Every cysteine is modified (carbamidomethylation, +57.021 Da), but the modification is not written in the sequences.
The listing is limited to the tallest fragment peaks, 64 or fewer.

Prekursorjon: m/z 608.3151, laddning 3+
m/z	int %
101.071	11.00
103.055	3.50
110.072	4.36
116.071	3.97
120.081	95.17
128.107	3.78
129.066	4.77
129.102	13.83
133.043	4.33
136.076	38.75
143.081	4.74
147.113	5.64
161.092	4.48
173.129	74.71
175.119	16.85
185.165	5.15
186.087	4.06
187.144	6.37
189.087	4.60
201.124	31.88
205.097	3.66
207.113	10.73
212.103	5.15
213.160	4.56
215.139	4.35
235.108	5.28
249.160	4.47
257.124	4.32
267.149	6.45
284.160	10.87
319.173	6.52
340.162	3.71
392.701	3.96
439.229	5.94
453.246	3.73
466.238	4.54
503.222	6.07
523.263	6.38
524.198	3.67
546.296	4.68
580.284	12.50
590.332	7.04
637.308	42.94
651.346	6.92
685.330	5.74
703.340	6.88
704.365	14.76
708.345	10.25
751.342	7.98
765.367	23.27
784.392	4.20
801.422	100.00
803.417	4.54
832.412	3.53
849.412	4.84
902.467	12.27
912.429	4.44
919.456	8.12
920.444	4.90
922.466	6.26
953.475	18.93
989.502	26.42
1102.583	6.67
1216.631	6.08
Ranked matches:
1. TVAGGAYTLSTPNNTTVR | 0.90
Modified residues: none; Molecular formula: C77H127N23O28; Monoisotopic mass: 1821.9221 Da; Bonds covered: 8 of 17; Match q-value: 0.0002; From protein: 60S ribosomal protein L37a, putative (Tb10.100.0110, Q38AW9); Location: 63-80; Protein's organism: Trypanosoma brucei; Observed mass: 1821.923 Da; Order not shown by the fragments: T1-V2, A3-T8, N14-V17
Fragment assignments:
* 101.071 = int AG-CO
* 129.066 = int AG
* 136.076 = Y immonium
* 161.092 = int ST-CO
* 173.129 = a_2
* 175.119 = y_1
* 186.087 = int AGG
* 187.144 = int TL-CO
* 189.087 = int ST
* 201.124 = b_2
* 207.113 = int AY-CO
* 212.103 = int PN
* 215.139 = int TL
* 235.108 = int AY
* 257.124 = int AGGA
* 392.701 = y_7-NH3++
* 439.229 = b_6-H2O
* 590.332 = y_5
* 703.340 = b_8-H2O
* 704.365 = y_6
* 784.392 = y_7-NH3
* 801.422 = y_7
* 902.467 = y_8
* 989.502 = y_9
* 1102.583 = y_10

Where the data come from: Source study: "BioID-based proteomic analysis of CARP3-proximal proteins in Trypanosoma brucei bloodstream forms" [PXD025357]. Sample: Trypanosoma brucei. Sample details: material: cells; time: bloodstream form. Proteins were cut into peptides with trypsin. Source instrument: Q Exactive. Charge deconvolution was applied to those fragments whose charge was readable.